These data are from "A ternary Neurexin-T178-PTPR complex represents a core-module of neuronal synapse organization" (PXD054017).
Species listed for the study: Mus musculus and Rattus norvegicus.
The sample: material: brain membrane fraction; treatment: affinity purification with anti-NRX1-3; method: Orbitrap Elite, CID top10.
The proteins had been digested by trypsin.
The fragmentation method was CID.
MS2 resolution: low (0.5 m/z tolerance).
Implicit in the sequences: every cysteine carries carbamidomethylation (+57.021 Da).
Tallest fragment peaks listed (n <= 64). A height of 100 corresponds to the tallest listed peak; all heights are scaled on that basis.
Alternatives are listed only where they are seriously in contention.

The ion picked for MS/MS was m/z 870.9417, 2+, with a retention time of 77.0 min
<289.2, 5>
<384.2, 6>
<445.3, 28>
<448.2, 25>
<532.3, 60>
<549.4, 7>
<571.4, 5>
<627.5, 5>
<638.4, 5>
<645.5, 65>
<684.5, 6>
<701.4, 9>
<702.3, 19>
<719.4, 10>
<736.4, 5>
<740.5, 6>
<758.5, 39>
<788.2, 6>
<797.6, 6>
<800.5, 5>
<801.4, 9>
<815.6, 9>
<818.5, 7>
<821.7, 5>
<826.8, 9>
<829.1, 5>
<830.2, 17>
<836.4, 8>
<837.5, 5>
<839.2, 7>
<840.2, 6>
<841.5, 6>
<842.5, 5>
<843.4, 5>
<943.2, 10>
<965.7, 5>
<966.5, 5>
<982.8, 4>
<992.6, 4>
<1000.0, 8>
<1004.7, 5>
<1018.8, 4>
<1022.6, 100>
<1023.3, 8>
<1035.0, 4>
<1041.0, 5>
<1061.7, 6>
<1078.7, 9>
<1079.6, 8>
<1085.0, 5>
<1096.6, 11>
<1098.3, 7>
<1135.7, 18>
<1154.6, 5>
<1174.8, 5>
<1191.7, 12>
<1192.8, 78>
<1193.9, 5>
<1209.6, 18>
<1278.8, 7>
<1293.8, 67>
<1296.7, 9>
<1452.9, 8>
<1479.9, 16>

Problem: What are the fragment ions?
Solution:
ion	m/z
y2	289.2
y4	445.3
b3	448.2
y5	532.3
b4	549.4
y6-18	627.5
y6	645.5
b6-18	701.4
b6-17	702.3
b6	719.4
y7	758.5
y14^2	797.6
y8-18	841.5
b8-17	966.5
y9-18	1004.7
y9	1022.6
b9-18	1078.7
b9	1096.6
y10	1135.7
y11-18	1174.8
b10-18	1191.7
y11	1192.8
y11 M+1	1193.9
b10	1209.6
b11-18	1278.8
y12	1293.8
b11	1296.7
b13	1452.9
y13	1479.9

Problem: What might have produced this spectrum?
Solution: {"M[Oxidation]NWTGLYTLLSGVNR": 0.99}

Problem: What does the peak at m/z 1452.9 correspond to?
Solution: Peak m/z 1452.9 -> b13: the first 13 residues (MNWTGLYTLLSGV), charge 1+.

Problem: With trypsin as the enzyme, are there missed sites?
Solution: No missed cleavages.